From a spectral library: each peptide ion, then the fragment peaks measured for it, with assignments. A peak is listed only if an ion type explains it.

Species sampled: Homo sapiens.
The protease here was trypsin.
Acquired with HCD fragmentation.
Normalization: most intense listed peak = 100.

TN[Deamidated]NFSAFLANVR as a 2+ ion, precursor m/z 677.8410
120.081 14 Imm-F
175.118 7 y_1+
217.081 14 b_2+
234.122 13 int NF-CO
262.118 5 int NF
331.124 13 b_3+
450.197 5 a_4+
459.268 28 y_4+
478.194 4 b_4+
572.352 29 y_5+
719.416 44 y_6+
790.456 46 y_7+
877.486 100 y_8+
1024.553 18 y_9+
1138.594 14 y_10+
Probability: 0.98

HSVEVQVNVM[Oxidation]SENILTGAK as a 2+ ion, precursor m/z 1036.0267
110.072 21 Imm-H
129.103 13 y_1-H2O+
225.099 55 b_2+
275.172 11 y_3+
324.167 25 b_3+
376.219 46 y_4+
453.209 55 b_4+
489.300 23 y_5+
552.275 55 b_5+
680.337 67 b_6+
779.404 63 b_7+
893.441 18 b_8+
932.500 22 y_9+
992.512 23 b_9+
1004.028 100 p-CH4SO++
1027.030 62 p-H2O++
1027.512 57 p-NH3++
1292.653 60 y_12+
1519.776 19 y_14+
Probability: 0.99

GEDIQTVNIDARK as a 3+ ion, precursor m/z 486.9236
101.071 28 Imm-Q
102.055 40 Imm-E
129.103 67 y_1-H2O+
130.087 45 y_1-NH3+
147.113 64 y_1+
159.077 100 a_2+
187.072 76 b_2+
302.099 45 b_3+
374.252 49 y_3+
458.764 15 y_8++
489.277 39 y_4+
513.790 37 y_9-H2O++
514.285 52 y_9-NH3++
522.795 19 y_9++
602.363 20 y_5+
636.851 24 y_11++
699.383 17 y_6-NH3+
716.408 77 y_6+
815.475 30 y_7+
916.521 39 y_8+
Probability: 0.99

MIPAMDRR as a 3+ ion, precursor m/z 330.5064
104.053 12 Imm-M
112.087 3 Imm-R-NH3
141.102 6 int PA-CO
166.114 6 y_2++
169.098 6 int PA
175.119 9 y_1+
217.137 50 a_2+
245.132 4 b_2+
249.131 11 y_6+++
289.146 1 y_4++
313.209 2 y_2-H2O+
314.193 2 a_3+
324.666 7 y_5++
364.188 4 y_6-H2O++
364.679 7 y_6-NH3++
373.192 100 y_6++
415.164 9 int PAMD
429.733 6 y_7++
559.276 1 y_4-H2O+
560.262 3 y_4-NH3+
571.264 2 int PAMDR
577.288 2 y_4+
630.316 2 y_5-H2O+
631.298 4 y_5-NH3+
648.327 2 y_5+
Probability: 0.99

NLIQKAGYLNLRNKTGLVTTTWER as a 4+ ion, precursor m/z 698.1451
136.076 22 Imm-Y
175.120 20 y_1+
200.140 72 a_2+
211.109 5 b_2-NH3+
228.135 41 b_2+
242.151 12 int IQ
257.162 4 int QK
304.163 6 y_2+
323.209 5 b_3-H2O+
341.220 24 b_3+
473.215 5 y_3-NH3+
490.244 17 y_3+
591.291 30 y_4+
668.405 5 b_6+
692.338 42 y_5+
793.388 100 y_6+
888.506 5 b_8+
892.456 29 y_7+
895.003 5 y_15++
951.540 6 y_16++
1061.584 13 y_18++
1062.082 20 y_18++ isotope
1088.595 4 y_19-NH3++
1097.100 21 y_19++
1098.592 5 b_10-NH3+
1161.156 5 y_20++
1163.607 4 y_10+
Probability: 0.99